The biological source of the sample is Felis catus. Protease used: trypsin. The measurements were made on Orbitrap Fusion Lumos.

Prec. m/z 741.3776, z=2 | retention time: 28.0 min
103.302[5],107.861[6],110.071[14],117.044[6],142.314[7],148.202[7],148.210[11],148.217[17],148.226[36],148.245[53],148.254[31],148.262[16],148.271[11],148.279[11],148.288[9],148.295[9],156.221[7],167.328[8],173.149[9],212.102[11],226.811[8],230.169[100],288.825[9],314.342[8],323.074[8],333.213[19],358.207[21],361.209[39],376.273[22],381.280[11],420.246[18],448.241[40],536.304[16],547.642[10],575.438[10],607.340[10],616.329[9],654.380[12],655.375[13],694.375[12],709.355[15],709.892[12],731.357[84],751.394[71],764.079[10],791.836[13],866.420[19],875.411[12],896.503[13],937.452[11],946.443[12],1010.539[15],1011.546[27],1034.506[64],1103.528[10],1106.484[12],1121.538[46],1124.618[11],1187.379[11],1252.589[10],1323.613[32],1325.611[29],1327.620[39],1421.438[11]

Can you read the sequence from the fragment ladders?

A precursor at m/z 741.3776 with charge 2+ means a neutral mass of 1480.741 Da.

y ladder from the C-terminus, baseline water + proton = 19.018:
y1 376.273: +357.255 = K(+229.16)
y2 536.304: +160.031 = C(+57.02)
y3 607.340: +71.036 = A
y4 694.375: +87.035 = S
y5 751.394: +57.019 = G
y6 866.420: +115.026 = D
y7 937.452: +71.032 = A
y8 1034.506: +97.054 = P
y9 1121.538: +87.032 = S
Interval from the last y ion to the full peptide (MH+): 360.21 = M with the terminal +229.16

b ions, from the N-terminus, starting at a proton (1.007):
b1 361.209: +360.202 = M with the terminal +229.16
b2 448.241: +87.032 = S
b4 616.329: +168.088 = possibly A + P (order not shown)
b5 731.357: +115.028 = D
b7 875.411: +144.054 = possibly G + S (order not shown)
b8 946.443: +71.032 = A
b9 1106.484: +160.041 = C(+57.02)
Delta (MH+ - H2O - last b): 357.25 = K(+229.16)

Spectrum assigned to (tmt)-MSPADGSAC(cam)K(tmt) (calc. 1480.742 Da).

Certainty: 0.99
Ions assigned:
376.273 → y1
536.304 → y2
607.340 → y3
694.375 → y4
751.394 → y5
866.420 → y6
937.452 → y7
1034.506 → y8
1121.538 → y9
361.209 → b1
448.241 → b2
616.329 → b4
731.357 → b5
875.411 → b7
946.443 → b8
1106.484 → b9
1103.528 → y9-H2O
333.213 → a1
420.246 → a2
230.169 → whole tag